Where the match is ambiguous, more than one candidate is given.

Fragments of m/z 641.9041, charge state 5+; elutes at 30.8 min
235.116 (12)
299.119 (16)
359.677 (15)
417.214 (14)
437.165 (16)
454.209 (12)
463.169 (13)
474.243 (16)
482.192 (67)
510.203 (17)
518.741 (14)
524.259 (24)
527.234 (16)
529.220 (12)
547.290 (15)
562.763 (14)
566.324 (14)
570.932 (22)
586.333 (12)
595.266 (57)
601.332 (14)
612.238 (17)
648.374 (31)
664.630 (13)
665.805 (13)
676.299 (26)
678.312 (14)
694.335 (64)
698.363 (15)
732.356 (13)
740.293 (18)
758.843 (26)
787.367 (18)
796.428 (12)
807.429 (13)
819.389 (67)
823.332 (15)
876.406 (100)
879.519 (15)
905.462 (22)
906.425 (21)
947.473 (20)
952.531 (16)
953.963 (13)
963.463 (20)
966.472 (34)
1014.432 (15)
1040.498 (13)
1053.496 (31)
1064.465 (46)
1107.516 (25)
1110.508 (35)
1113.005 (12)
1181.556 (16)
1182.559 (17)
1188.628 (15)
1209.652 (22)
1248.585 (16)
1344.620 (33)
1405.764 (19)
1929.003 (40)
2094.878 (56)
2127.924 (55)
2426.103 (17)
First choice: C(+57.02)SPHLVLSALTSDNHGATYAFSGTH(+57.02)YWR
Certainty: likely
Annotation:
524.259  y3
359.677  y4(2+)
819.389  y5
876.406  y6
1110.508  y8
1181.556  y9
1344.620  y10
758.843  y12(2+)
787.367  y13(2+)
570.932  y14(3+)
676.299  y17(3+)
2127.924  y18
1064.465  y18(2+)
595.266  b5
694.335  b6
807.429  b7
947.473  b9-H2O
474.243  b9-H2O(2+)
1113.005  b21-H2O(2+)
1182.559  y9 isotope

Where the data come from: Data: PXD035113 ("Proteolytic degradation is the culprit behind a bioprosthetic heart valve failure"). Organism(s): Homo sapiens. Digestion was done with trypsin. Acquisition instrument: maXis.